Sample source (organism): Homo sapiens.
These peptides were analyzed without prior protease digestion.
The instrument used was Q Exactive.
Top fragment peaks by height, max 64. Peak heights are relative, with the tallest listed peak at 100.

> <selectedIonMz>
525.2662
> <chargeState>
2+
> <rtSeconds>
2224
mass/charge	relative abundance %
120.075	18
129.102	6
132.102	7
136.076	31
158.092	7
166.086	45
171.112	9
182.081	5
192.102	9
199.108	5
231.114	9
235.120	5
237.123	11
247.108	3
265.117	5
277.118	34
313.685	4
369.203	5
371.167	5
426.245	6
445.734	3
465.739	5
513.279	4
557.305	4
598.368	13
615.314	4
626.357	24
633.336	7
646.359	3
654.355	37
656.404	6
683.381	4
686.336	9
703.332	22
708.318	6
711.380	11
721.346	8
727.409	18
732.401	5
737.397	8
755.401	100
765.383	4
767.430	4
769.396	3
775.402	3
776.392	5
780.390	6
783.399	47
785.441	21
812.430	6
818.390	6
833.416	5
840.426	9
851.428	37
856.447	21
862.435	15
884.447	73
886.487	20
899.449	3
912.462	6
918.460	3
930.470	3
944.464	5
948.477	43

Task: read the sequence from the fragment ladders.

A neutral mass of 1048.518 Da follows from the precursor at m/z 525.2662 with charge 2+.

From a start of water plus a proton (19.018), the y ions read from the C-terminal end:
y1 166.086: +147.068 = F
y(n) 780.390: +614.304 = residues left unassigned
y(n) 851.428: +71.038 = A
y(n) 948.477: +97.049 = P
The whole peptide (MH+) lies 101.05 above the last y ion, matching T

b ions in order from the N-terminus, measured from a proton (1.007):
b2 199.108: +198.101 = a gap that may be P + T (this step gives no order)
b4 426.245: +227.137 = a gap that may be A + R, or L/I + N, or Q + V (this step gives no order)
b5 513.279: +87.034 = S
b6 626.357: +113.078 = L/I
b7 755.401: +129.044 = E
b8 884.447: +129.046 = E
Subtracting water and the last b ion from MH+: 147.07 = F

The complement of y 780.390 lies 156.10 from b 426.245: R

Sequence matched: TPARSLEEF (theoretical mass 1048.519 Da). Telling L from I takes more than these masses.

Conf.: 99%
Fragment matches: y1 = 166.086 | a2 = 171.112 | b2 = 199.108 | y2-H2O = 277.118 | b6^2 = 313.685 | b7-H2O^2 = 369.203 | b4 = 426.245 | y8-H2O^2 = 465.739 | b5 = 513.279 | a6 = 598.368 | b6 = 626.357 | int(PARSLE) = 654.355 | a7 = 727.409 | b7-H2O = 737.397 | b7 = 755.401 | y6 = 780.390 | y7-H2O = 833.416 | y7 = 851.428 | a8 = 856.447 | b8 = 884.447 | y8-H2O = 930.470 | y8 = 948.477